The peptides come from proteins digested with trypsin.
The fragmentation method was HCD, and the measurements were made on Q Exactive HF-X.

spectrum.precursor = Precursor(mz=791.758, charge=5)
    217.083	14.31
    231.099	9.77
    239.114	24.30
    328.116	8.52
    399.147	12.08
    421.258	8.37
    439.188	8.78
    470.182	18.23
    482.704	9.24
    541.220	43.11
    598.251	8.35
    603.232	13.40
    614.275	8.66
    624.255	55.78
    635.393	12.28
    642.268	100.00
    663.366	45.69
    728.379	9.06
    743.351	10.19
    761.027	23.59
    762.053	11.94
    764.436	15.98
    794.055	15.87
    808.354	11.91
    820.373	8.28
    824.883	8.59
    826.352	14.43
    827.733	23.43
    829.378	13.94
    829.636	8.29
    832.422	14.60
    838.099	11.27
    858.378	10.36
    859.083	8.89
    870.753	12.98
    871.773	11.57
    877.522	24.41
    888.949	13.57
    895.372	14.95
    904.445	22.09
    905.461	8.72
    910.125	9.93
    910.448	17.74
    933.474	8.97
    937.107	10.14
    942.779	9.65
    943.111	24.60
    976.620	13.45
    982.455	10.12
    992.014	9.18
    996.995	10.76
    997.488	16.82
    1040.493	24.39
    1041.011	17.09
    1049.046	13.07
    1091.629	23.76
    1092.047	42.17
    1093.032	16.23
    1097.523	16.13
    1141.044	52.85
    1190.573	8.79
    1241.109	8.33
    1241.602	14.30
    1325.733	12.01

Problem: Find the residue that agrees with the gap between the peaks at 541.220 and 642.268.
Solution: The interval measures 101.048 and matches threonine (T), residue mass 101.048.

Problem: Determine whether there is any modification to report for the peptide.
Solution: Yes. Mods: carbamidomethylation on C3 and phosphorylation on S25.

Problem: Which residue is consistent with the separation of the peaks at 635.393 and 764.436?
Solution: Subtraction gives 129.043, which matches the residue mass of glutamate (E) (129.043).

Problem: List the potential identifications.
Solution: {"THC[Carbamidomethyl]AATPSSSEDTETVSNSSEGRAS[Phospho]PHDVLETIFVR": 0.95}

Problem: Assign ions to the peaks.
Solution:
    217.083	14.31 [int SE]
    231.099	9.77 [int TE]
    239.114	24.30 [b2]
    328.116	8.52 [?]
    399.147	12.08 [b3]
    421.258	8.37 [y3]
    439.188	8.78 [?]
    470.182	18.23 [b4]
    482.704	9.24 [?]
    541.220	43.11 [b5]
    598.251	8.35 [?]
    603.232	13.40 [int PSSSED]
    614.275	8.66 [a6]
    624.255	55.78 [b6-H2O]
    635.393	12.28 [y5]
    642.268	100.00 [b6]
    663.366	45.69 [y11²⁺]
    728.379	9.06 [?]
    743.351	10.19 [?]
    761.027	23.59 [y20³⁺]
    762.053	11.94 [?]
    764.436	15.98 [y6]
    794.055	15.87 [y21³⁺]
    808.354	11.91 [b8-H2O]
    820.373	8.28 [?]
    824.883	8.59 [?]
    826.352	14.43 [b8]
    827.733	23.43 [y22³⁺]
    829.378	13.94 [?]
    829.636	8.29 [?]
    832.422	14.60 [?]
    838.099	11.27 [?]
    858.378	10.36 [?]
    859.083	8.89 [?]
    870.753	12.98 [y23³⁺]
    871.773	11.57 [?]
    877.522	24.41 [y7]
    888.949	13.57 [y15²⁺]
    895.372	14.95 [b9-H2O]
    904.445	22.09 [y24³⁺]
    905.461	8.72 [?]
    910.125	9.93 [?]
    910.448	17.74 [?]
    933.474	8.97 [?]
    937.107	10.14 [?]
    942.779	9.65 [y25³⁺]
    943.111	24.60 [y25³⁺ iso1]
    976.620	13.45 [?]
    982.455	10.12 [?]
    992.014	9.18 [?]
    996.995	10.76 [y17²⁺]
    997.488	16.82 [y17²⁺ iso1]
    1040.493	24.39 [y18²⁺]
    1041.011	17.09 [?]
    1049.046	13.07 [?]
    1091.629	23.76 [y9]
    1092.047	42.17 [y20-H3PO4²⁺]
    1093.032	16.23 [?]
    1097.523	16.13 [y19²⁺]
    1141.044	52.85 [y20²⁺]
    1190.573	8.79 [y21²⁺]
    1241.109	8.33 [y22²⁺]
    1241.602	14.30 [y22²⁺ iso1]
    1325.733	12.01 [y11]

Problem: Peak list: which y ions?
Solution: y3, y5, y6, y7, y9, y11, y15, y17, y18, y19, y20, y21, y22, y23, y24 and y25.

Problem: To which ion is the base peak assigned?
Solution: The peak at m/z 642.268 comes from b6, that is, the first 6 residues (THCAAT), charge 1+.

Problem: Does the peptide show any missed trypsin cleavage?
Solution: It contains 1, located after R23.